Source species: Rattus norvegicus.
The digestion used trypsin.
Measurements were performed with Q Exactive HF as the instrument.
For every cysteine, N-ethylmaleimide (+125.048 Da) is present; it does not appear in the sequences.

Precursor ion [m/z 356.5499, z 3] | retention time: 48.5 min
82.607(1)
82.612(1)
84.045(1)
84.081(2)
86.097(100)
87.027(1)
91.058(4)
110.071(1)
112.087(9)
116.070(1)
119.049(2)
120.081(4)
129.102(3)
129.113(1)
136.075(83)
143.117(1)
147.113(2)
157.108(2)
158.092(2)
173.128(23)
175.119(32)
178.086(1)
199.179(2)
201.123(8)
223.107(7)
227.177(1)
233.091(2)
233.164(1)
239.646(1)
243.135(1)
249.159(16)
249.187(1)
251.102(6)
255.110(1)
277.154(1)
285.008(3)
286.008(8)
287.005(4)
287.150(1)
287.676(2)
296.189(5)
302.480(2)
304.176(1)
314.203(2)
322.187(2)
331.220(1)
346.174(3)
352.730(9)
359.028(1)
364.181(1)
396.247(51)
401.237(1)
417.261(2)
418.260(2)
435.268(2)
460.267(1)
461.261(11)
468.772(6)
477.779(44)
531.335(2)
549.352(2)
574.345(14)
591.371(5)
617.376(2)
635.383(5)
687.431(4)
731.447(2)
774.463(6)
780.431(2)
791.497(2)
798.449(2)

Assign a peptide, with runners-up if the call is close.
LYSLLFRR
ID confidence: confident

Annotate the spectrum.
86.097 [L/I immonium]; 136.075 [Y immonium]; 396.247 [y6^2]; 477.779 [y7^2]; 175.119 [y1]; 173.128 [internal SL-CO]; 249.159 [a2]; 574.345 [y4-NH3]; 461.261 [y3-NH3]; 112.087 [R-NH3 immonium]; 352.730 [y5^2]; 201.123 [internal SL]; 223.107 [internal YS-CO]; 774.463 [y6-NH3]; 468.772 [y7-H2O^2]; 251.102 [internal YS]; 591.371 [y4]; 296.189 [y4^2]; 120.081 [F immonium]; 687.431 [y5-NH3]; 346.174 [b3-H2O]; 233.091 [internal YS-H2O]; 199.179 [internal LL-CO]; 158.092 [y1-NH3]; 287.676 [y4-NH3^2]; 417.261 [internal LFR]; 157.108 [y1-H2O]; 304.176 [internal FR]; 277.154 [b2]; 331.220 [y2]; 129.113 [R immonium]; 239.646 [y3^2]; 227.177 [internal LL]

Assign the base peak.
m/z 86.097 corresponds to L/I immonium, i.e. the immonium ion of leucine or isoleucine.

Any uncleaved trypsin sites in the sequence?
1, located after R7.

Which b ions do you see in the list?
b2.